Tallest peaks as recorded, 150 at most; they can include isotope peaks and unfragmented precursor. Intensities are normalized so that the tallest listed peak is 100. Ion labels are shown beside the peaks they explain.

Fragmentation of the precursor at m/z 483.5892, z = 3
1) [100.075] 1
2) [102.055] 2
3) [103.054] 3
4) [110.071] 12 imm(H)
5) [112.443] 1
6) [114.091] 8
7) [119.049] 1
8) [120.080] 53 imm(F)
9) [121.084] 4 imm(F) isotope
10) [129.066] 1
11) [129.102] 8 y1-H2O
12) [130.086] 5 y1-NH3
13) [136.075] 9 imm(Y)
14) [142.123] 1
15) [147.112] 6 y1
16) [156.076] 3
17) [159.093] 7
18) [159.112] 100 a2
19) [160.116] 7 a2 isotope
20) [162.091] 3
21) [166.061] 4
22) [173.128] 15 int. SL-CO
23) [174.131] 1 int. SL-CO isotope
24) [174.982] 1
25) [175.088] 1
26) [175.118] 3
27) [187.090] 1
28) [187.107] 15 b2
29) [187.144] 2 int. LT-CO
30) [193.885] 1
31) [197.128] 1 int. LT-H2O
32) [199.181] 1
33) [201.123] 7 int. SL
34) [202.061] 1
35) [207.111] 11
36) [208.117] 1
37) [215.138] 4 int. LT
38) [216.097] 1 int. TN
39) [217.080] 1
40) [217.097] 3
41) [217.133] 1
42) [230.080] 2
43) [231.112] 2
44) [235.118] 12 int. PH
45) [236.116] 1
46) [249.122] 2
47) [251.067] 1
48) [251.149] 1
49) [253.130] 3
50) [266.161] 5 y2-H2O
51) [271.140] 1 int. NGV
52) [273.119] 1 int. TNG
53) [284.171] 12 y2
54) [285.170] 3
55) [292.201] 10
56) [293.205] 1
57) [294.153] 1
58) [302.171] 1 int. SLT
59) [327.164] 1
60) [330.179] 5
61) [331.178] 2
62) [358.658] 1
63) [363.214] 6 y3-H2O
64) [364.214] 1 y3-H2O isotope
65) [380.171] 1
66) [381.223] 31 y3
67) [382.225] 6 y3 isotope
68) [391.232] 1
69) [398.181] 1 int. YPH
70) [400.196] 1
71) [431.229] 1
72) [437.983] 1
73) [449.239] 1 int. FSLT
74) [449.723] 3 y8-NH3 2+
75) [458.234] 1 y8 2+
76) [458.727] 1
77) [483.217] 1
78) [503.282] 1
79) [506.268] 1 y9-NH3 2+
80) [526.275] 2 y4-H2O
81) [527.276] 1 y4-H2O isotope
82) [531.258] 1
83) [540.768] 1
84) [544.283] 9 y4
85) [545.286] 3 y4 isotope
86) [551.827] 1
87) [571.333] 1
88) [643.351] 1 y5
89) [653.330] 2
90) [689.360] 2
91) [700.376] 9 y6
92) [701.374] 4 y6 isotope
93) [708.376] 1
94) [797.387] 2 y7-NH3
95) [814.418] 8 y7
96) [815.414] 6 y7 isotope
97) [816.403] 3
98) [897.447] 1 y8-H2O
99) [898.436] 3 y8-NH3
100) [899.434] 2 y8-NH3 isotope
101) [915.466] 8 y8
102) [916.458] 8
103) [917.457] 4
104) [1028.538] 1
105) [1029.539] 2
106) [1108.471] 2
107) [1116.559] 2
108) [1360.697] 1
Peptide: SVFSLTNGVYPHK - 0.99
Modified residues: none
Chemical formula: C67H101N17O19
Theoretical neutral mass: 1447.7460 Da
Precursor error: -0.1 ppm
Matched intensity: 74%
Bonds covered: 9 of 12

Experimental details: The material is from Canis lupus familiaris. Experimental condition: strain: MDCK; material: cells; genotype: FLAG-tagged ASK1 stable expression with tetracycline-inducible Scrib shRNA; extract: biotin switch, anti-FLAG immunoprecipitation of ASK1, trypsin digest. The sample was digested using trypsin. MS instrument: Q Exactive.